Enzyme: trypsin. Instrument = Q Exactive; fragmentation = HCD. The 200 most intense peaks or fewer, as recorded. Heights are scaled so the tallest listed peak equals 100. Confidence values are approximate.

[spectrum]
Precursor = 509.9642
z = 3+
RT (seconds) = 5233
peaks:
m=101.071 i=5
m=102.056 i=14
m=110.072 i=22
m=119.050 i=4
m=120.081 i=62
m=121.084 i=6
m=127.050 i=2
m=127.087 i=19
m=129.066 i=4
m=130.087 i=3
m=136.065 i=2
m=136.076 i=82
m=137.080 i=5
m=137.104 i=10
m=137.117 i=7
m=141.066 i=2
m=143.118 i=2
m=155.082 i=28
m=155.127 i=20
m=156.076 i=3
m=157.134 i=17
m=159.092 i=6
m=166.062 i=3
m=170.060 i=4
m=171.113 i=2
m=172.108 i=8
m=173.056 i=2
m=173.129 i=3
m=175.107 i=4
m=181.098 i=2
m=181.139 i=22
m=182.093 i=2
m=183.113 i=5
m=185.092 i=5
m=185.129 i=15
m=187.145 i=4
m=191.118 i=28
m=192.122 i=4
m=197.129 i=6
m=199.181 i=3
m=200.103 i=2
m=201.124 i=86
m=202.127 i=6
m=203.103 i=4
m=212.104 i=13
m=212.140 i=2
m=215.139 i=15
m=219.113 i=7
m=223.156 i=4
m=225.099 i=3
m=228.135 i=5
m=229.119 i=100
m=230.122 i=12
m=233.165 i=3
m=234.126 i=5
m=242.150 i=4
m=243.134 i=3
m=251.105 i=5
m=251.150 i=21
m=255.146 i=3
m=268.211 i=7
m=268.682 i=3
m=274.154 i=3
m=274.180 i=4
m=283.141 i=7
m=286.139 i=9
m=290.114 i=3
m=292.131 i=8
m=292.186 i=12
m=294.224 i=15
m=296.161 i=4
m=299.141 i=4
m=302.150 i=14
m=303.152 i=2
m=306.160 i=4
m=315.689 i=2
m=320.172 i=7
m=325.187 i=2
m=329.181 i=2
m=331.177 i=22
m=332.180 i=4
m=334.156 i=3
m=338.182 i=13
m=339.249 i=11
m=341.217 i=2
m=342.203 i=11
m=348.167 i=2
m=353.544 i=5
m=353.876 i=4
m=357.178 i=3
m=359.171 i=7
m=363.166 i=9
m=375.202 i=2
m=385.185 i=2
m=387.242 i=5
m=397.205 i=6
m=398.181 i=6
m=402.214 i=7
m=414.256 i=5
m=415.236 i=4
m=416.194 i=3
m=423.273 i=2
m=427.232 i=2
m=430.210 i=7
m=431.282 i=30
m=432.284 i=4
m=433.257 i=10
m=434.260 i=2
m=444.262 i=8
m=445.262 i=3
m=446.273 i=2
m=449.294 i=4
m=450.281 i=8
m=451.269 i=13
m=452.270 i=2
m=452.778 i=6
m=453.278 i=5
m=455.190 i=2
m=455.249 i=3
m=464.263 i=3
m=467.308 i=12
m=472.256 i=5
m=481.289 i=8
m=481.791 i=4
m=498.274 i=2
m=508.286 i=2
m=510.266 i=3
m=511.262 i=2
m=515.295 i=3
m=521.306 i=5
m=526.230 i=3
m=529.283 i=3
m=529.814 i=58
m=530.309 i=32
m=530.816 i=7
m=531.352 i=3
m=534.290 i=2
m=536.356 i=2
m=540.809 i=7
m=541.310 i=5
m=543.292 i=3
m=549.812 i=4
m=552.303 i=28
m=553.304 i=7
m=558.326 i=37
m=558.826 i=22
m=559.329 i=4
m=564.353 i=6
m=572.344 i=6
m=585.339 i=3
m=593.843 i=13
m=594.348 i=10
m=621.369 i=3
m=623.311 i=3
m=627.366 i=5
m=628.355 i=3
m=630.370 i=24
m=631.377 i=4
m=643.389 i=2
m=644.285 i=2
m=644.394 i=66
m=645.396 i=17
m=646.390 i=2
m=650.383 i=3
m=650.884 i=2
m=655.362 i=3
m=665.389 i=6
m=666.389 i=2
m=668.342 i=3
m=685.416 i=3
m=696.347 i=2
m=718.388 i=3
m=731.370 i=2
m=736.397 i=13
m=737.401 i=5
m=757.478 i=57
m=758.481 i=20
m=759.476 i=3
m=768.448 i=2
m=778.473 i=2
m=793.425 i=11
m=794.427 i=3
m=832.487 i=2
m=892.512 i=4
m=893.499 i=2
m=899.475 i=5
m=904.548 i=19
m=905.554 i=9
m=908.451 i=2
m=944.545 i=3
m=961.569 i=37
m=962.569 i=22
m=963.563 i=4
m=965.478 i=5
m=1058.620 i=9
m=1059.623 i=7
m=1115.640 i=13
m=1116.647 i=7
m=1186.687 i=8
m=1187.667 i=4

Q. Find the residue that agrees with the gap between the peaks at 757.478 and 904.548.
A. Between the peaks lies a gap of 147.070, matching phenylalanine (F), for which the residue mass is 147.068.

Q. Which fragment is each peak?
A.
229.119,b2
201.124,a2
644.394,y5
120.081,imm(F)
529.814,y9(2+)
757.478,y6
558.326,y10(2+)
961.569,y8
431.282,y3
155.082,internal-GP
558.826,y10(2+) 13C
181.139,y1
962.569,y8 13C
110.072,imm(H)
251.150,internal-HL
758.481,y6 13C
904.548,y7
127.087,internal-GP-CO
157.134,internal-IA-CO
645.396,y5 13C
294.224,y2
215.139,internal-EI-CO
185.129,internal-IA
102.056,imm(E)
302.150,internal-PGF
212.104,internal-GPG
593.843,y11(2+)
1115.640,y10
230.122,b2 13C
342.203,b3
594.348,y11(2+) 13C
905.554,y7 13C
1058.620,y9
481.289,y8(2+)
1186.687,y11
444.262,y7-NH3(2+)
359.171,internal-GPGF
1116.647,y10 13C
283.141,internal-AGPG
1059.623,y9 13C
121.084,imm(F) 13C
202.127,a2 13C
452.778,y7(2+)
228.135,internal-IN
101.071,internal-AG-CO
627.366,y5-NH3
453.278,y7(2+) 13C
414.256,y3-NH3
521.306,y9-NH3(2+)
415.236,internal-PGFI
559.329,y10(2+) 13C2
481.791,y8(2+) 13C
129.066,internal-AG
432.284,y3 13C
549.812,y10-NH3(2+)
242.150,internal-IAG
223.156,internal-HL-CO
650.383,y12(2+)
243.134,internal-EI
944.545,y8-NH3
464.263,internal-INVH
375.202,internal-FIN
303.152,internal-PGF 13C
650.884,y12(2+) 13C

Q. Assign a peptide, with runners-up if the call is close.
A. VEIAGPGFINVHLR[+6.0201] (confidence 99%)

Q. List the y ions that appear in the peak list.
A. y1, y2, y3, y5, y6, y7, y8, y9, y10, y11 and y12.

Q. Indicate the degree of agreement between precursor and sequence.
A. Since the calculated m/z is 509.9628, the error works out to +2.8 ppm.

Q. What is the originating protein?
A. Arginine--tRNA ligase, cytoplasmic (RARS1, P54136), residues 154 to 167.

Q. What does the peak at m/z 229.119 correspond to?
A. The peak at m/z 229.119 is assigned to b2, which represents the first 2 residues (VE), charge 1+.